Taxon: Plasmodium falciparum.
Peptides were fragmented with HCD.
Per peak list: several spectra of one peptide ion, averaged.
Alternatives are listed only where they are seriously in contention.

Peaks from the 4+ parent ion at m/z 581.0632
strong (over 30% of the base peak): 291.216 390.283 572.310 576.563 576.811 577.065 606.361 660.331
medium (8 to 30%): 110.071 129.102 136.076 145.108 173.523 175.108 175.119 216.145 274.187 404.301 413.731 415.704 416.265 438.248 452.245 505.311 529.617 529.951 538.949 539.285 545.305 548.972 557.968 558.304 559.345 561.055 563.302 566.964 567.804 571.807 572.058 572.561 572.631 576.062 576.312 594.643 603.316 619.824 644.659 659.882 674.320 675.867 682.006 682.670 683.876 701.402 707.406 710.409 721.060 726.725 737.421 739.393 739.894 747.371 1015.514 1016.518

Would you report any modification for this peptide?
Yes, the peptide has an iTRAQ 4-plex tag on the N-terminus, an iTRAQ 4-plex tag on K10 and an iTRAQ 4-plex tag on K18.

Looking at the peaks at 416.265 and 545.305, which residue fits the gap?
A difference of 129.040 is observed; it matches glutamate (E), residue mass 129.043.

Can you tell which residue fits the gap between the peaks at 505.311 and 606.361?
Spacing 101.050 -> threonine (T), residue mass 101.048.

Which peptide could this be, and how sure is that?
  (itraq4)-ATVEDSTATK(itraq4)GQHTTDVK(itraq4): 99%

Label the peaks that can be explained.
110.071 (H immonium); 145.108 (tag ion); 216.145 (b1); 274.187 (y1-NH3); 291.216 (y1); 390.283 (y2); 413.731 (y6-H2O(2+)); 416.265 (b3); 505.311 (y3); 538.949 (b13(3+)); 539.285 (b13(3+) 13C); 545.305 (b4); 572.631 (b14(3+)); 576.563 (precursor-H2O(4+)); 576.811 (precursor-NH3(4+)); 577.065 (precursor-NH3(4+) 13C); 606.361 (y4); 644.659 (b16(3+)); 660.331 (b5); 707.406 (y5); 737.421 (y11(2+)); 739.393 (b12(2+)); 739.894 (b12(2+) 13C); 747.371 (b6)

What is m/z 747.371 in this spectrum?
For m/z 747.371, the assignment is b6: the first 6 residues (ATVEDS), charge 1+.

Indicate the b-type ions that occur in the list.
b1, b3, b4, b5, b6, b12, b13, b14 and b16.

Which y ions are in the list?
y1, y2, y3, y4, y5 and y11.